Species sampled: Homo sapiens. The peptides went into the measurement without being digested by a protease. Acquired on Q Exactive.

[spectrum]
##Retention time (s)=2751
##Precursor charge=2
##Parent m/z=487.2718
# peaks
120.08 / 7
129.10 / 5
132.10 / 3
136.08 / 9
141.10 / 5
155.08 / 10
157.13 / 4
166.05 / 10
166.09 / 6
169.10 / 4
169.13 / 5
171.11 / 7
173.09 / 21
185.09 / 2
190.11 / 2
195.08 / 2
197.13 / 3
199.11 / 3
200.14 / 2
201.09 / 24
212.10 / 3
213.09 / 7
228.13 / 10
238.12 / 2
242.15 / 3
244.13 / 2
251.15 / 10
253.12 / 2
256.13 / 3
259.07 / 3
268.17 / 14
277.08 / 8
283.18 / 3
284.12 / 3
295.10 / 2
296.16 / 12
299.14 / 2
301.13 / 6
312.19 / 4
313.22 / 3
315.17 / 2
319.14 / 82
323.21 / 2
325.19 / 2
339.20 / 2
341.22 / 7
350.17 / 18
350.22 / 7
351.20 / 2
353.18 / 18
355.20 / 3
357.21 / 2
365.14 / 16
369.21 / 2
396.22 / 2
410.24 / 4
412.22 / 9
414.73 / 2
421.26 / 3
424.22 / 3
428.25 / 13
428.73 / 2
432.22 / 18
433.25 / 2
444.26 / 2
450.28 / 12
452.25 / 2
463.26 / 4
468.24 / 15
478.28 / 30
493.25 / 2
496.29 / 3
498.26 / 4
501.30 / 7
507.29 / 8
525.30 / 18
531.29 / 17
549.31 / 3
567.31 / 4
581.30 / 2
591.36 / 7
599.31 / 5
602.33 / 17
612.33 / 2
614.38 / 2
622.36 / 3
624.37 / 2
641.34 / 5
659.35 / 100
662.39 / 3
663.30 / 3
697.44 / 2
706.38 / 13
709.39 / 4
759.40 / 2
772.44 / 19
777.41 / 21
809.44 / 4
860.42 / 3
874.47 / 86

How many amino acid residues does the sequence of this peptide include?
It has 9 residues.

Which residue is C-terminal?
Phenylalanine, written F.

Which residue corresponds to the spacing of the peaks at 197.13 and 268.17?
gap=71.04; residue=alanine (A); residue mass=71.04

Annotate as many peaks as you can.
166.09,y1
253.12,y2
350.17,y3
463.26,y4
706.38,y6
777.41,y7
874.47,y8
197.13,b2
268.17,b3
624.37,b6
759.40,y7-H2O
428.73,y8-H2O²⁺
396.22,b8-NH3²⁺
169.13,a2
284.12,int PAD
315.17,int ADK
357.21,int DKL
412.22,int PADK
428.25,int ADKL
525.30,int PADKL
622.36,int PADKLP
120.08,immonium F

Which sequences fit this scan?
VPADKLPSF, probability 0.99
Another precursor seems to contribute: EAIGAVIHY, charge 2, m/z 486.76; its peaks: b2 201.09, y2 319.14, y3 432.22, y4 531.29, y5 602.33, y6 659.35, y7 772.44